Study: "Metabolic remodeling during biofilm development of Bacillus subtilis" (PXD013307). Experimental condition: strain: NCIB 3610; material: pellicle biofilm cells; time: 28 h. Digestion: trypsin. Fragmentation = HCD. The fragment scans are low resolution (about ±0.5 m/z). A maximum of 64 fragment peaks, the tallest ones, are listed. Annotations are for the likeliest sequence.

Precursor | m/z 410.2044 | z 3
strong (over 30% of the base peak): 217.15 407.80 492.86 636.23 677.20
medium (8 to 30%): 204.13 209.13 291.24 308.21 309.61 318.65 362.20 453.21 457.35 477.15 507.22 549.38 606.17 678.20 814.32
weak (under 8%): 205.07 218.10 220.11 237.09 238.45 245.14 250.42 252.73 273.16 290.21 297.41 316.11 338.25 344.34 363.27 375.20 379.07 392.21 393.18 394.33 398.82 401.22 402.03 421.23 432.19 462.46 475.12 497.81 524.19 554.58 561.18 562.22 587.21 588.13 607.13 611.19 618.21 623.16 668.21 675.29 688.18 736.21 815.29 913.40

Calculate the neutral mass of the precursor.
Take the m/z, subtract 1.00728, multiply what remains by 3, and you get 1227.591 Da.

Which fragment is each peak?
* 407.80 = y8++
* 217.15 = a2
* 492.86 = y10++
* 677.20 = y7
* 549.38 = y11++
* 814.32 = y8
* 457.35 = y9++
* 362.20 = y4
* 606.17 = y6
* 204.13 = y2
* 678.20 = y7 13C
* 291.24 = y3
* 477.15 = y5
* 815.29 = y8 13C
* 245.14 = b2
* 913.40 = y9
* 316.11 = b3
* 607.13 = y6 13C
* 363.27 = y4 13C
* 273.16 = y3-H2O

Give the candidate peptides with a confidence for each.
MIAVHAEDASGK
ID confidence: 0.99